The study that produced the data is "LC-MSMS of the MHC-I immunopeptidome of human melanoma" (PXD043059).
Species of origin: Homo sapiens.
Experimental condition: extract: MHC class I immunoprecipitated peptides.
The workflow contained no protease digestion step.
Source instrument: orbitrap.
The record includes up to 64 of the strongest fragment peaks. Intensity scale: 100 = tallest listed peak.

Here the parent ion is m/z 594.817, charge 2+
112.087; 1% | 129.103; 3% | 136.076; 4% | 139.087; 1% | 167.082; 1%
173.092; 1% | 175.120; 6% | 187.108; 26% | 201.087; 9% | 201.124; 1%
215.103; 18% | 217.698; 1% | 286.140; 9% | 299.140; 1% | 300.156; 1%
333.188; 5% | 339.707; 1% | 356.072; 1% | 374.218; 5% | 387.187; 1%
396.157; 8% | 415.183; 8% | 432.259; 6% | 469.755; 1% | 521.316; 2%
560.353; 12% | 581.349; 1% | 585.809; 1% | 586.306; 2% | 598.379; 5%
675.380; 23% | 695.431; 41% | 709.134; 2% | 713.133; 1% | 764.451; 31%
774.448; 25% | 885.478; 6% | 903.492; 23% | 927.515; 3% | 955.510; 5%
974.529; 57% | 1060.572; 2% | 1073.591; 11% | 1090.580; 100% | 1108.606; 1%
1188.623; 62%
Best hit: DIDAVDIKSGR
P(correct): 0.98
Alternatives: none found
Modified residues: none
Calculated mass: 1187.6146 Da
Matched intensity: 29%
Neutral mass: 1187.619 Da
Residues whose order the peaks leave open: I2-A4, I7-G10
Peak labels:
112.087; 1% "imm R-NH3" | 129.103; 3% "unknown" | 136.076; 4% "unknown" | 139.087; 1% "unknown" | 167.082; 1% "unknown"
173.092; 1% "unknown" | 175.120; 6% "y1" | 187.108; 26% "unknown" | 201.087; 9% "unknown" | 201.124; 1% "a2"
215.103; 18% "unknown" | 217.698; 1% "unknown" | 286.140; 9% "unknown" | 299.140; 1% "unknown" | 300.156; 1% "unknown"
333.188; 5% "unknown" | 339.707; 1% "unknown" | 356.072; 1% "unknown" | 374.218; 5% "unknown" | 387.187; 1% "a4"
396.157; 8% "unknown" | 415.183; 8% "b4" | 432.259; 6% "unknown" | 469.755; 1% "unknown" | 521.316; 2% "unknown"
560.353; 12% "y5" | 581.349; 1% "unknown" | 585.809; 1% "precursor-H2O++" | 586.306; 2% "precursor-NH3++" | 598.379; 5% "unknown"
675.380; 23% "y6" | 695.431; 41% "unknown" | 709.134; 2% "unknown" | 713.133; 1% "unknown" | 764.451; 31% "unknown"
774.448; 25% "y7" | 885.478; 6% "unknown" | 903.492; 23% "unknown" | 927.515; 3% "unknown" | 955.510; 5% "unknown"
974.529; 57% "unknown" | 1060.572; 2% "unknown" | 1073.591; 11% "y10" | 1090.580; 100% "unknown" | 1108.606; 1% "unknown"
1188.623; 62% "precursor"